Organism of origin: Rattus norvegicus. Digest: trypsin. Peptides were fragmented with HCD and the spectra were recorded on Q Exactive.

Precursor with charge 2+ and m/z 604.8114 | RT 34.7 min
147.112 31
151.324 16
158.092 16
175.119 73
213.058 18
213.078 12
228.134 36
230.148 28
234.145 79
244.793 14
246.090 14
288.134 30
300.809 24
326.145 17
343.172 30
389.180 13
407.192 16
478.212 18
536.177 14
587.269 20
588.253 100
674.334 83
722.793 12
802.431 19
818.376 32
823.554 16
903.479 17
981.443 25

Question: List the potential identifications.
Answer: GTFTKPVEDSK
Probability correct: 0.99
Alternative assignments: nothing close

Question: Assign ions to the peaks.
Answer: 147.112 is y1 | 234.145 is y2 | 288.134 is b3-H2O | 389.180 is b4-H2O | 407.192 is b4 | 478.212 is y4 | 674.334 is y6 | 802.431 is y7 | 903.479 is y8